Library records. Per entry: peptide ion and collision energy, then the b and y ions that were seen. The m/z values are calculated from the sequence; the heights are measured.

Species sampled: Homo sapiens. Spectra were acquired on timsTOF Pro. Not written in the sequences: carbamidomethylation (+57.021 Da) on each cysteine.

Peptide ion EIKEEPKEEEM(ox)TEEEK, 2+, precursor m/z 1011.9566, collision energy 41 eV
276.155 60 y2
371.229 49 b3
500.271 55 b4
534.241 29 y4
629.314 31 b5
854.462 31 b7
911.366 55 y7
983.504 70 b8
1040.409 53 y8
1394.599 100 y11
1652.684 14 y13

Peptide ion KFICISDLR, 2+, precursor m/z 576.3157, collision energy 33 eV
276.171 12 b2
288.203 71 y2
389.255 31 b3
403.230 12 y3
490.262 34 y4
549.285 8 b4
603.346 22 y5
662.369 3 b5
749.401 14 b6
763.377 88 y6
864.428 26 b7
876.461 100 y7
977.512 7 b8
1023.529 33 y8

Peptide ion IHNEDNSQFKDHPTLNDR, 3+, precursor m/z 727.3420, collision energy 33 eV
251.150 100 b2
365.193 62 b3
426.720 96 y7^2+
494.236 61 b4
548.281 89 y9^2+
618.321 44 y5
664.797 46 b11^2+
715.373 26 y6
723.306 44 b6
733.326 64 b12^2+
843.895 38 y14^2+
852.432 45 y7
908.416 56 y15^2+
965.438 51 y16^2+
1033.967 22 y17^2+
1213.560 23 b10

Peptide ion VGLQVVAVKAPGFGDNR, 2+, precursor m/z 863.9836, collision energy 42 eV
270.181 48 b3
289.162 44 y2
398.240 67 b4
461.210 64 y4
497.308 50 b5
596.377 48 b6
608.279 75 y5
665.300 45 y6
667.414 33 b7
762.353 100 y7
766.482 32 b8
833.390 88 y8
894.577 19 b9
961.485 67 y9
965.614 68 b10
1060.553 8 y10
1131.591 47 y11
1230.659 39 y12
1329.727 50 y13
1438.805 16 b15

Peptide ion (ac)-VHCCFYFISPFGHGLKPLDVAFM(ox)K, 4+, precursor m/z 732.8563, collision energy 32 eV
294.148 52 y2
439.176 44 b3
441.217 57 y3
468.747 68 y8^2+
512.254 48 y4
528.707 63 b7^2+
585.249 83 b8^2+
599.206 53 b4
611.322 68 y5
617.847 10 y11^2+
686.376 29 y12^2+
714.887 28 y13^2+
726.349 71 y6
746.275 100 b5
779.336 55 b12^2+
836.948 47 y15^2+
880.464 55 y16^2+
909.338 35 b6
936.486 21 y8
937.006 50 y17^2+
1010.540 40 y18^2+
1056.407 51 b7
1165.606 22 y20^2+
1169.491 27 b8
1256.523 35 b9
1672.888 11 y15

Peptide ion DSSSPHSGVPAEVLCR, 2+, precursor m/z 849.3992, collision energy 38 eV
335.150 44 y2
377.130 62 b4
448.234 31 y3
547.302 20 y4
611.242 100 b6
698.274 20 b7
755.295 64 b8
844.435 45 y7
854.364 45 b9
1000.524 17 y9
1087.556 20 y10
1151.496 35 b12
1321.668 41 y12
1523.679 20 b15

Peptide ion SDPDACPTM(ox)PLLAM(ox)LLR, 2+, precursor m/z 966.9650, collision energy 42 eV
288.203 30 y2
401.287 28 y3
415.146 32 b4
486.183 43 b5
548.323 24 y4
619.360 44 y5
646.214 100 b6
732.444 11 y6
743.266 24 b7
844.314 5 b8
845.528 19 y7
942.581 44 y8
991.350 29 b9
1089.616 13 y9
1190.664 5 y10
1201.486 11 b11
1287.716 14 y11
1314.570 25 b12
1385.608 11 b13
1447.747 11 y12
1633.811 14 y14

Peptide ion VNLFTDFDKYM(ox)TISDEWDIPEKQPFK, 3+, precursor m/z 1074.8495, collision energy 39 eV
214.119 84 b2
327.203 53 b3
391.234 100 y3
519.293 62 y4
575.319 26 b5
644.340 62 y10^2+
647.388 46 y5
690.346 71 b6
708.862 44 y11^2+
766.375 59 y12^2+
837.414 82 b7
873.483 56 y7
986.567 75 y8
990.475 39 y16^2+
1080.536 49 b9
1101.594 40 y9
1118.991 72 b18^2+
1193.567 80 y19^2+
1287.673 61 y10
1324.615 68 y21^2+
1416.657 54 b23^2+
1618.775 24 y13